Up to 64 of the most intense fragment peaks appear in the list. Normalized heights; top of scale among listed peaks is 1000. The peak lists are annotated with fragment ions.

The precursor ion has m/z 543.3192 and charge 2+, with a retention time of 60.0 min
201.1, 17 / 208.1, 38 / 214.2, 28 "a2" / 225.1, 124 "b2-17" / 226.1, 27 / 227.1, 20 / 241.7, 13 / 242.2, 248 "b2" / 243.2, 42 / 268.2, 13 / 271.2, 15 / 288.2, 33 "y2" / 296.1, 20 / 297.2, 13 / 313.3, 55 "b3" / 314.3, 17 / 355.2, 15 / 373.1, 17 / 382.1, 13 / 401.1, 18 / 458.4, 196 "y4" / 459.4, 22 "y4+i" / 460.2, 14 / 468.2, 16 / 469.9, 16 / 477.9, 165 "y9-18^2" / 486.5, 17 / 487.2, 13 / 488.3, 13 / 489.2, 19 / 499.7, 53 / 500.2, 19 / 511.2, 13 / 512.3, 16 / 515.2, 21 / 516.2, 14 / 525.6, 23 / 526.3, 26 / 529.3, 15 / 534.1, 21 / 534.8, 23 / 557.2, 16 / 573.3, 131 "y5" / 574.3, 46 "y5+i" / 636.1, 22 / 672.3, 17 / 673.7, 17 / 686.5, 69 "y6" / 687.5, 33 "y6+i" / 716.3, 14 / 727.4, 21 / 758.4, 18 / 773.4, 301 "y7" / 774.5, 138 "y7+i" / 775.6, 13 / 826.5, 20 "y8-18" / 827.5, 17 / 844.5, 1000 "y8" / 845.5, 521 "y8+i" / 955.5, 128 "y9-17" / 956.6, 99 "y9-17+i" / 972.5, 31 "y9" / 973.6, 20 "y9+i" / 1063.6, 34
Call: LQASLDGLLR (confidence 0.99)
Error: -0.2 ppm
Explained intensity: 80%
Bond coverage: 7 of 9
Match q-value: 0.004
Measured neutral mass: 1084.624 Da
Cleavage: one end was not made by the enzyme
Order not shown by the fragments: G7-L8, L9-R10

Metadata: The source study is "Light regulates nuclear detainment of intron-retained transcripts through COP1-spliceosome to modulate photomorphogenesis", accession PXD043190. Species sampled: Arabidopsis thaliana. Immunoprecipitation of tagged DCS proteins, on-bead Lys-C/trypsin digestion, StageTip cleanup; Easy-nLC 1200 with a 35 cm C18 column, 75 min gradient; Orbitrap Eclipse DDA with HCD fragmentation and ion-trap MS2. The sample: genotype: DCS6 overexpression (YFP tag); treatment: immunoprecipitation bait DCS6 (YFP tag). The proteins underwent trypsin digestion. Frag. method: HCD. Fragments were measured at unit resolution, so match them within 0.5 m/z.